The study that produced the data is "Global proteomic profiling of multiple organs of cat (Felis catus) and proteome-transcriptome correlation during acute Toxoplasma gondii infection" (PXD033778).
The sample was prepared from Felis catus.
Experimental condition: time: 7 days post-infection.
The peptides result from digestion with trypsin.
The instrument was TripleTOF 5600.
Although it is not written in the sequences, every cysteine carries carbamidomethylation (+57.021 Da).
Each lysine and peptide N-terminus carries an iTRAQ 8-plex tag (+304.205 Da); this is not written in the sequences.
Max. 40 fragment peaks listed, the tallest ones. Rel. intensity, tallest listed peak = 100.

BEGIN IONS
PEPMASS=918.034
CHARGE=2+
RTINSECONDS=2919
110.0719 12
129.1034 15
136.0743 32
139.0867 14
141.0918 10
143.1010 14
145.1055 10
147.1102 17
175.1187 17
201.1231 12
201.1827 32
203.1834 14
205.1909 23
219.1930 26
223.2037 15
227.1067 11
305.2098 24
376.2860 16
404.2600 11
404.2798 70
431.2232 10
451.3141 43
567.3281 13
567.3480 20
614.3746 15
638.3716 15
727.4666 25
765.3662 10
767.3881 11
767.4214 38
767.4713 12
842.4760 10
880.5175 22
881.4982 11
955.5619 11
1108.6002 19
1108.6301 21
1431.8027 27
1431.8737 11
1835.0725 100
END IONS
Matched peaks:
mz,ion
136.0743,imm(Y)
305.2098,whole tag
376.2860,a1+
404.2798,b1+
451.3141,y1+
567.3480,b2+
614.3746,y2+
638.3716,b3+
727.4666,y3+
767.4214,b4+
842.4760,y4+
880.5175,b5+
955.5619,y5+
1108.6301,b7+
1431.8027,y9+
1835.0725,parent+
Leading candidate: VYAELIDLYK
Match probability: 0.99
Mods: only the fixed ones
Bond coverage: 9 of 9
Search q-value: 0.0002
Source protein: 2'-5' oligoadenylate synthase (OAS2, A0ABI7Y4I1)
Species: Felis catus
Order not shown by the fragments: none